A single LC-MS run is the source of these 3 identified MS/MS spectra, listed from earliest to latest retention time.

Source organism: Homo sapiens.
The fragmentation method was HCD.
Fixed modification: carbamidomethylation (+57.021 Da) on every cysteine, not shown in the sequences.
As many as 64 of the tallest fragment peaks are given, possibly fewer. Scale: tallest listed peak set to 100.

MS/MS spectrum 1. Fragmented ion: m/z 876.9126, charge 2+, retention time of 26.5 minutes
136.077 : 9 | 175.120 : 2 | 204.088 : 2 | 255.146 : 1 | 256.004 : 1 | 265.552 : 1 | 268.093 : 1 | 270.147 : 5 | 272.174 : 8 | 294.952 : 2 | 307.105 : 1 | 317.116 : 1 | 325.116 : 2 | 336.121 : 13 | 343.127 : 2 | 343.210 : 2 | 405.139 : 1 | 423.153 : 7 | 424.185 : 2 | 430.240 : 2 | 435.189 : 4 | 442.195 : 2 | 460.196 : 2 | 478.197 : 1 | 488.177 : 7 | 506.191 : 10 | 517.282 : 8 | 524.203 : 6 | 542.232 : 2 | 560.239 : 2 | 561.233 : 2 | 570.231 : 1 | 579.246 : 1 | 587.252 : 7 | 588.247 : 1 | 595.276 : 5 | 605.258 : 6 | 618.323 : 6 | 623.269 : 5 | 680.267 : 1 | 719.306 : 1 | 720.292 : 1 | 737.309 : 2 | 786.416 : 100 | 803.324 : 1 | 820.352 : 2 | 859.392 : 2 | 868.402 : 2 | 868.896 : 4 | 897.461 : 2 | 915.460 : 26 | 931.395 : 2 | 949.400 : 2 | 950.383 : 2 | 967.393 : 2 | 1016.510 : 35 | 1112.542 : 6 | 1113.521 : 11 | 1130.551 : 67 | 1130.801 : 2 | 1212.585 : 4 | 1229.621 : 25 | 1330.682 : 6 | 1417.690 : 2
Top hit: YGDSTVNTEPATSSAPR
Confidence: near certain
Modified residues: none
Monoisotopic mass: 1751.7962 Da
Error: +8.2 ppm
Observed mass: 1751.811 Da
What each peak is:
136.077 : 9 Y immonium | 175.120 : 2 y1 | 204.088 : 2 none | 255.146 : 1 y2-NH3 | 256.004 : 1 none | 265.552 : 1 none | 268.093 : 1 none | 270.147 : 5 int. PAT | 272.174 : 8 y2 | 294.952 : 2 none | 307.105 : 1 none | 317.116 : 1 none | 325.116 : 2 none | 336.121 : 13 b3 | 343.127 : 2 none | 343.210 : 2 y3 | 405.139 : 1 b4-H2O | 423.153 : 7 b4 | 424.185 : 2 none | 430.240 : 2 y4 | 435.189 : 4 none | 442.195 : 2 int. NTEP | 460.196 : 2 none | 478.197 : 1 none | 488.177 : 7 none | 506.191 : 10 b5-H2O | 517.282 : 8 y5 | 524.203 : 6 b5 | 542.232 : 2 none | 560.239 : 2 none | 561.233 : 2 none | 570.231 : 1 none | 579.246 : 1 none | 587.252 : 7 none | 588.247 : 1 none | 595.276 : 5 a6 | 605.258 : 6 b6-H2O | 618.323 : 6 y6 | 623.269 : 5 b6 | 680.267 : 1 none | 719.306 : 1 b7-H2O | 720.292 : 1 b7-NH3 | 737.309 : 2 b7 | 786.416 : 100 y8 | 803.324 : 1 none | 820.352 : 2 b8-H2O | 859.392 : 2 none | 868.402 : 2 precursor-NH3²⁺ | 868.896 : 4 none | 897.461 : 2 none | 915.460 : 26 y9 | 931.395 : 2 none | 949.400 : 2 b9-H2O | 950.383 : 2 b9-NH3 | 967.393 : 2 b9 | 1016.510 : 35 y10 | 1112.542 : 6 y11-H2O | 1113.521 : 11 y11-NH3 | 1130.551 : 67 y11 | 1130.801 : 2 none | 1212.585 : 4 y12-NH3 | 1229.621 : 25 y12 | 1330.682 : 6 y13 | 1417.690 : 2 y14

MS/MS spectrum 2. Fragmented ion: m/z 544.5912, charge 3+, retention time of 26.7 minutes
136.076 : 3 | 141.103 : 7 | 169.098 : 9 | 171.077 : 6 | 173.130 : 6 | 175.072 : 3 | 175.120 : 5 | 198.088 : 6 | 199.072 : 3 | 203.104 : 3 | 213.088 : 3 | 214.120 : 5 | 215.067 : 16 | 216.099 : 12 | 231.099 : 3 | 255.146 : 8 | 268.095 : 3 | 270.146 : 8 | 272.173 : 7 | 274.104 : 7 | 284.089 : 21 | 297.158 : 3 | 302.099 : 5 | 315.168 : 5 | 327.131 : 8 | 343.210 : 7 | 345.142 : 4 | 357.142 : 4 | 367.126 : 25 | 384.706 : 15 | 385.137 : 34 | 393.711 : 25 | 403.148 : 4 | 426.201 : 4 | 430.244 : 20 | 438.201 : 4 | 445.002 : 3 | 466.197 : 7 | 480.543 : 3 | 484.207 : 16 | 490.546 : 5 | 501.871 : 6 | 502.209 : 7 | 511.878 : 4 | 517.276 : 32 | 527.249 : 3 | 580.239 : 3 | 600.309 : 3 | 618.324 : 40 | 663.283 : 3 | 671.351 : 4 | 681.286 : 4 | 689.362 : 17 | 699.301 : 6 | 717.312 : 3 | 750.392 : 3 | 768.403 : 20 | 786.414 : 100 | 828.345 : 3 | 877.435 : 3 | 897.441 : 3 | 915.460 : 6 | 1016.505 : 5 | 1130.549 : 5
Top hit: (+42.01)-GDSTVNTEPATSSAPR
Confidence: near certain
Modified residues: acetylation on the N-terminus
Monoisotopic mass: 1630.7435 Da
Error: +5.1 ppm
Observed mass: 1630.752 Da
What each peak is:
136.076 : 3 none | 141.103 : 7 int. PA-CO | 169.098 : 9 int. PA | 171.077 : 6 none | 173.130 : 6 none | 175.072 : 3 int. SS | 175.120 : 5 y1 | 198.088 : 6 int. NT-H2O | 199.072 : 3 none | 203.104 : 3 int. TE-CO | 213.088 : 3 int. TE-H2O | 214.120 : 5 int. VN | 215.067 : 16 b2 | 216.099 : 12 int. NT | 231.099 : 3 int. TE | 255.146 : 8 y2-NH3 | 268.095 : 3 none | 270.146 : 8 int. PAT | 272.173 : 7 y2 | 274.104 : 7 a3 | 284.089 : 21 b3-H2O | 297.158 : 3 int. TVN-H2O | 302.099 : 5 b3 | 315.168 : 5 int. TVN | 327.131 : 8 int. NTE-H2O | 343.210 : 7 y3 | 345.142 : 4 int. NTE | 357.142 : 4 none | 367.126 : 25 none | 384.706 : 15 y8-H2O²⁺ | 385.137 : 34 b4-H2O | 393.711 : 25 y8²⁺ | 403.148 : 4 b4 | 426.201 : 4 none | 430.244 : 20 y4 | 438.201 : 4 none | 445.002 : 3 none | 466.197 : 7 none | 480.543 : 3 none | 484.207 : 16 b5-H2O | 490.546 : 5 none | 501.871 : 6 none | 502.209 : 7 none | 511.878 : 4 none | 517.276 : 32 y5 | 527.249 : 3 none | 580.239 : 3 none | 600.309 : 3 y6-H2O | 618.324 : 40 y6 | 663.283 : 3 none | 671.351 : 4 y7-H2O | 681.286 : 4 none | 689.362 : 17 y7 | 699.301 : 6 b7-H2O | 717.312 : 3 b7 | 750.392 : 3 none | 768.403 : 20 y8-H2O | 786.414 : 100 y8 | 828.345 : 3 b8-H2O | 877.435 : 3 none | 897.441 : 3 y9-H2O | 915.460 : 6 y9 | 1016.505 : 5 y10 | 1130.549 : 5 y11

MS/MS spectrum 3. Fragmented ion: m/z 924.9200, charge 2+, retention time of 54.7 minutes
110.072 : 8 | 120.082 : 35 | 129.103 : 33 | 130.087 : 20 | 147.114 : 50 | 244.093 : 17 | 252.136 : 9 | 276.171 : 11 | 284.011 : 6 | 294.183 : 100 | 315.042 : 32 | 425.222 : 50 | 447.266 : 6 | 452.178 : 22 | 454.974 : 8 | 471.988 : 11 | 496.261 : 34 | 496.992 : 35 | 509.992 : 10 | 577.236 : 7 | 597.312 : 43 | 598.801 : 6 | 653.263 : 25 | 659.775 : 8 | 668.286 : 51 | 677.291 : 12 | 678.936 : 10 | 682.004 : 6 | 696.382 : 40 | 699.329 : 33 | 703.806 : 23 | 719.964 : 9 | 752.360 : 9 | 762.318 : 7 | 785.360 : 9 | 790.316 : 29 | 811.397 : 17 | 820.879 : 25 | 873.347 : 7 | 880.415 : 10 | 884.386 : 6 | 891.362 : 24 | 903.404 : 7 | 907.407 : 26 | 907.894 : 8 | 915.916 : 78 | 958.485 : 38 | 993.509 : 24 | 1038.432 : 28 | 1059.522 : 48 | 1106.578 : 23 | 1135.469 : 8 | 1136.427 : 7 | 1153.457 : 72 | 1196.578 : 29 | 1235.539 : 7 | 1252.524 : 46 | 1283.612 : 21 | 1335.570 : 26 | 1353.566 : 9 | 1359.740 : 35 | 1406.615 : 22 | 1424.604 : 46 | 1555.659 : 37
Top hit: (-17.03)-QPAGDNSHTFDVTAMFK
Confidence: near certain
Modified residues: cyclisation to pyroglutamate on the N-terminus
Monoisotopic mass: 1847.8148 Da
Error: +5.7 ppm
Observed mass: 1847.825 Da
What each peak is:
110.072 : 8 H immonium | 120.082 : 35 F immonium | 129.103 : 33 y1-H2O | 130.087 : 20 y1-NH3 | 147.114 : 50 y1 | 244.093 : 17 int. AGD | 252.136 : 9 a3 | 276.171 : 11 y2-H2O | 284.011 : 6 none | 294.183 : 100 y2 | 315.042 : 32 none | 425.222 : 50 y3 | 447.266 : 6 none | 452.178 : 22 b5 | 454.974 : 8 none | 471.988 : 11 none | 496.261 : 34 y4 | 496.992 : 35 none | 509.992 : 10 none | 577.236 : 7 b11²⁺ | 597.312 : 43 y5 | 598.801 : 6 y10²⁺ | 653.263 : 25 b7 | 659.775 : 8 none | 668.286 : 51 b13-H2O²⁺ | 677.291 : 12 b13²⁺ | 678.936 : 10 none | 682.004 : 6 none | 696.382 : 40 y6 | 699.329 : 33 y12²⁺ | 703.806 : 23 b14-H2O²⁺ | 719.964 : 9 none | 752.360 : 9 none | 762.318 : 7 a8 | 785.360 : 9 y14²⁺ | 790.316 : 29 b8 | 811.397 : 17 y7 | 820.879 : 25 y15²⁺ | 873.347 : 7 b9-H2O | 880.415 : 10 none | 884.386 : 6 none | 891.362 : 24 b9 | 903.404 : 7 none | 907.407 : 26 none | 907.894 : 8 none | 915.916 : 78 precursor-H2O²⁺ | 958.485 : 38 y8 | 993.509 : 24 none | 1038.432 : 28 b10 | 1059.522 : 48 y9 | 1106.578 : 23 none | 1135.469 : 8 none | 1136.427 : 7 b11-NH3 | 1153.457 : 72 b11 | 1196.578 : 29 y10 | 1235.539 : 7 none | 1252.524 : 46 b12 | 1283.612 : 21 y11 | 1335.570 : 26 b13-H2O | 1353.566 : 9 b13 | 1359.740 : 35 none | 1406.615 : 22 b14-H2O | 1424.604 : 46 b14 | 1555.659 : 37 b15